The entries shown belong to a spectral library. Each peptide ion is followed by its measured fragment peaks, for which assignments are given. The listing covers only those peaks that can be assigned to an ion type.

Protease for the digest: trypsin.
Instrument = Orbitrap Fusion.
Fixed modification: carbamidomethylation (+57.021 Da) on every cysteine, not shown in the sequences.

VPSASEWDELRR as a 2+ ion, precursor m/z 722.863
157.097 4 int PS-CO
167.081 4 int PS-H2O
169.133 11 a2
175.119 48 y1
185.092 8 int PS
197.128 9 b2
238.118 5 int PSA-H2O
256.128 11 int PSA
284.160 7 b3
355.196 5 b4
437.728 8 y6++
472.201 9 int PSASE
555.335 5 y4-H2O
556.321 8 y4-NH3
571.272 6 b6
573.347 39 y4
581.286 8 y9++
615.797 9 y10-H2O++
624.802 20 y10++
664.321 10 y11-H2O++
664.815 20 y11-NH3++
671.349 7 y5-NH3
673.328 100 y11++
688.368 8 y5
713.857 35 p-H2O++
714.353 49 p-NH3++
857.430 11 y6-NH3
872.376 17 b8
874.451 10 y6
1073.501 12 y8-NH3
1090.523 5 y8
1230.571 7 y10-H2O
1231.569 10 y10-NH3
1270.607 18 b11
Estimated confidence: 99%

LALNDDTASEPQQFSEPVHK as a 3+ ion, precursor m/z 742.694
120.081 11 F immonium
130.086 8 y1-NH3
147.113 14 y1
157.133 64 a2
173.092 18 int TA
185.128 81 b2
198.123 10 int PQ-CO
199.071 13 int DT-H2O
217.082 14 int DT
226.118 62 int PQ
228.134 13 int LN
230.076 8 int ND
266.161 18 y2-H2O
284.171 54 y2
298.212 9 b3
332.107 9 int DDT
334.187 12 int PVH
343.161 9 int LND
345.103 14 int NDD
354.177 42 int PQQ
414.199 9 int ALND
446.152 13 int NDDT
458.189 13 int LNDD
462.283 12 y4-H2O
480.292 100 y4
501.245 9 int PQQF
590.294 12 y10-NH3++
591.328 11 y5-H2O
598.806 51 y10++
609.337 10 y5
696.369 66 y6
843.434 77 y7
953.479 9 y8-H2O
954.468 36 y8-NH3
971.499 25 y8
1196.607 80 y10
1412.686 11 y12
Estimated confidence: 99%

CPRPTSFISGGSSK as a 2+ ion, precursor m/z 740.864
120.081 11 F immonium
129.102 68 y1-H2O
130.086 18 y1-NH3
145.061 8 int SG
147.112 49 y1
216.134 30 y2-H2O
234.144 63 y2
321.176 45 y3
378.199 28 y4
397.164 11 b3-NH3
423.701 11 b7++
435.220 51 y5
504.240 10 y6-H2O
522.251 52 y6
635.337 11 y7
699.324 30 b6
731.856 39 p-H2O++
846.391 100 b7
931.481 74 a8
959.477 63 b8
1018.518 33 a9
1046.509 31 b9
1067.534 35 y11
1103.533 18 b10
1132.553 11 a11
1160.549 48 b11
1219.584 44 a12
1247.583 37 b12
1306.617 30 a13
1334.605 13 b13
Estimated confidence: 99%

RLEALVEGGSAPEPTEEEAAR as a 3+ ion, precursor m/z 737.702
169.097 3 int AP
175.119 18 y1
181.096 4 int PT-H2O
199.107 26 int PT
227.102 24 int PE
317.193 3 y3
341.715 3 b6++
434.747 5 b8++
446.234 10 y4
451.713 20 y8++
470.273 4 b4
555.360 8 a5
575.279 13 y5
583.354 30 b5
654.427 10 a6
682.424 42 b6
704.320 15 y6
783.470 4 a7
805.371 18 y7
811.466 33 b7
868.487 4 b8
885.394 4 y8-NH3
902.419 100 y8
925.505 14 b9
994.529 29 b10-H2O
1012.539 15 b10
1031.464 13 y9
1055.585 46 a11
1083.577 30 b11
1128.514 89 y10
1309.671 3 b13
Estimated confidence: 99%